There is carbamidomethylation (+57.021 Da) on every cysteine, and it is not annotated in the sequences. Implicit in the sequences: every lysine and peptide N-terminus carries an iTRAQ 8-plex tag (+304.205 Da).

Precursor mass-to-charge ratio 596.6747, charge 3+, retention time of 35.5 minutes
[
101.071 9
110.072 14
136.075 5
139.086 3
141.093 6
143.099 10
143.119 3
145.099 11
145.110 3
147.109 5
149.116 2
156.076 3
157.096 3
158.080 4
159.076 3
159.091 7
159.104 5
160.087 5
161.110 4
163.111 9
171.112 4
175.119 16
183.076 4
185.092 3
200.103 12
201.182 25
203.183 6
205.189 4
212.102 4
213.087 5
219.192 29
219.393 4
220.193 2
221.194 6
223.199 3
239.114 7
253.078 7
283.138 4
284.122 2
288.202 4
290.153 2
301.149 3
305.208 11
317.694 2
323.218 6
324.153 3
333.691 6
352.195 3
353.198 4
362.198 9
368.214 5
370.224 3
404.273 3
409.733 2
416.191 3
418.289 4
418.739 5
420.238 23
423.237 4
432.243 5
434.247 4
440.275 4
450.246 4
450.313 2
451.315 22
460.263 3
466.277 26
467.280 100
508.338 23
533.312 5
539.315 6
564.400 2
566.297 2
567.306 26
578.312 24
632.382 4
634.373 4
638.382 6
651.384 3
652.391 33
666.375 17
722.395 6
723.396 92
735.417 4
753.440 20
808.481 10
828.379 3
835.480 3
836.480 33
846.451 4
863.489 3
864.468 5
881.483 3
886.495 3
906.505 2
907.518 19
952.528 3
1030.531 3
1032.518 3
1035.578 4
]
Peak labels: 451.315 [y1]; 508.338 [y2]; 652.391 [y4]; 753.440 [y5]; 952.528 [y7]; 533.312 [y8 2+]; 420.238 [b1]; 567.306 [b2]; 666.375 [b3]; 723.396 [b4]; 836.480 [b5]; 907.518 [b6]; 1035.578 [b7]; 317.694 [y4-H2O 2+]; 368.214 [y5-H2O 2+]; 863.489 [y6-H2O]; 864.468 [y6-NH3]; 432.243 [y6-H2O 2+]; 539.315 [a2]; 638.382 [a3]; 808.481 [a5]; 283.138 [int. AQT-H2O]; 301.149 [int. AQT]; 101.071 [immonium Q]
Interpretation: DFVGIAQTGSGK
Confidence: 0.99
Modifications: only the fixed ones
Chemical formula: C65[13C]14H130N20[15N]2O24
Error: -0.9 ppm
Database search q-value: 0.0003
Measured neutral mass: 1787.002 Da

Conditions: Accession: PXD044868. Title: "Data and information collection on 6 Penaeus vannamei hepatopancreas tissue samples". Sample: Penaeus vannamei. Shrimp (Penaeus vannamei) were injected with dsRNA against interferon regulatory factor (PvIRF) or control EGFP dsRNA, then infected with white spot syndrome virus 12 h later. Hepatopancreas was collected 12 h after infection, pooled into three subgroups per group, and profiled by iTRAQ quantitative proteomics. Sample conditions: material: hepatopancreas; treatment: white spot syndrome virus infection; time: 12 h post infection. Digestion was done with trypsin. Instrument for these spectra: Q Exactive HF.